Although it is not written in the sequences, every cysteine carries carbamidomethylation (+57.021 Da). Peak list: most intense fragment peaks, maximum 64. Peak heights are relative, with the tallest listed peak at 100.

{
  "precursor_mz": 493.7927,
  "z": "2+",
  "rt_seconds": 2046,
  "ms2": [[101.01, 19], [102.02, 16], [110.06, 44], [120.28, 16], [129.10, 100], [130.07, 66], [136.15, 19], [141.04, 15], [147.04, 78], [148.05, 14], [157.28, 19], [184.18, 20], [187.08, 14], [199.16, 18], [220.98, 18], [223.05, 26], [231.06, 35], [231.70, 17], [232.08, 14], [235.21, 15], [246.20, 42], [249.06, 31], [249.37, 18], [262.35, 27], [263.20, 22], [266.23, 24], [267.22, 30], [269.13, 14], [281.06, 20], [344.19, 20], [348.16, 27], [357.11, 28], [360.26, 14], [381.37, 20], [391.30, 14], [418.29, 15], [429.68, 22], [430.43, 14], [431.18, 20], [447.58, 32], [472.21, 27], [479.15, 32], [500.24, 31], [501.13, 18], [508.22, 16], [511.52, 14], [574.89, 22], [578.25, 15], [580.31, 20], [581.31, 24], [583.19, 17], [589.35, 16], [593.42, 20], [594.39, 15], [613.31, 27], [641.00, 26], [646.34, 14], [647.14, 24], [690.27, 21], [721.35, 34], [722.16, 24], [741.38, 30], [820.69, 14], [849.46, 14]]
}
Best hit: KHQSFIVK
ID confidence: 95%
Elemental formula: C46H75N13O11; Calculated mass: 985.5709 Da; From protein: Uncharacterized protein (CHLRE_08g360900v5, A8J493); Position in protein: 52-59; Taxon: Chlamydomonas reinhardtii; Residues the ladder does not order: S4-I6
Fragment annotation: 147.04 y1 | 246.20 y2 | 593.42 y5 | 721.35 y6 | 429.68 y7(2+) | 266.23 b2 | 741.38 b6 | 129.10 y1-H2O | 249.06 b2-NH3 | 101.01 a1 | 110.06 imm. H

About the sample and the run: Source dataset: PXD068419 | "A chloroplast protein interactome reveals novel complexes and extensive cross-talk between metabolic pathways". Taxon: Chlamydomonas reinhardtii. Affinity purification-mass spectrometry of Venus-3xFLAG-tagged chloroplast proteins in Chlamydomonas reinhardtii was used to map chloroplast protein-protein interactions. Each tagged bait line was purified twice from independently grown cultures, and co-purifying proteins were identified by LC-MS/MS. Recorded for this sample: material: cells; genotype: expressing Venus-3xFLAG-tagged chloroplast protein; treatment: anti-FLAG affinity purification; medium: TP medium, air bubbling, 150 umol photons m-2 s-1 light; extract: FLAG pull-down eluate, in-gel tryptic digest. The proteins had been digested by trypsin. MS used: Orbitrap Fusion Lumos. The fragment scans are low resolution (about ±0.5 m/z).